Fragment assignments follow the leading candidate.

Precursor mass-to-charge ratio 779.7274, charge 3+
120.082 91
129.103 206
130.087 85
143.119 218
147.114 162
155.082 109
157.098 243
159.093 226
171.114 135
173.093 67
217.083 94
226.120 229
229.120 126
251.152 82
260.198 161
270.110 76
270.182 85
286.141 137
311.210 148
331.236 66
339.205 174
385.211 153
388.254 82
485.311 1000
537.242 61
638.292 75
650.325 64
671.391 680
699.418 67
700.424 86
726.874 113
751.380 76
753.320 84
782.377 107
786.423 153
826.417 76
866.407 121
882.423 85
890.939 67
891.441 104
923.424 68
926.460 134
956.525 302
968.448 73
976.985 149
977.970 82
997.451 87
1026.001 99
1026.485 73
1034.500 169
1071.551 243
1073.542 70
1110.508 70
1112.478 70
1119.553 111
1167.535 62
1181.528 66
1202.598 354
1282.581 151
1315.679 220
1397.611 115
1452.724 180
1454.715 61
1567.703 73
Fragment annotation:
y1+ +K: 147.114
y2+ +I: 260.198
y3+ +A: 331.236
y4+ +G: 388.254
y5+ +P: 485.311
y6+ +W: 671.391
y7+ +D: 786.423
y9+ +GL: 956.525
y10+ +D: 1071.551
y11+ +M: 1202.598
y12+ +L: 1315.679
y13+ +H: 1452.724
y13++: 726.874
y15++ +AQ: 826.417
y16++ +E: 890.939
y17++ +A: 926.460
y18++ +T: 976.985
y19++ +D: 1034.500
y21++ +GL: 1119.553
b2+ +VG: 157.098
b3+ +L: 270.182
b4+ +D: 385.211
y1-NH3+: 130.087
y16-NH3++: 882.423
a2+: 129.103
GL-CO internal: 143.119
PG internal: 155.082
GL internal: 171.114
TA internal: 173.093
DT internal: 217.083
PGA internal: 226.120
LD internal: 229.120
HL internal: 251.152
GLD internal: 286.141
PGAI internal: 339.205
W immonium: 159.093
y16++ iso1: 891.441
Interpretation: VGLDTAEAQHLMDGLDWPGAIK (0.99)
Mods: none
Molecular formula: C103H161N27O33S
Calculated mass: 2336.1471 Da
Matched intensity: 75%
Backbone bonds with an ion: 19 of 21
Measured neutral mass: 2336.160 Da
Residues the ladder does not order: A8-Q9, G14-L15

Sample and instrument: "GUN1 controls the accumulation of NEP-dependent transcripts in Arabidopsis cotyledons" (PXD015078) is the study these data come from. Organism(s): Arabidopsis thaliana. Recorded for this sample: strain: Col-0; genotype: wild type; material: seedlings (cotyledons); treatment: lincomycin; time: 6 days after sowing; extract: soluble protein fraction. Proteins were subjected to digestion with trypsin. The instrument was Q Exactive.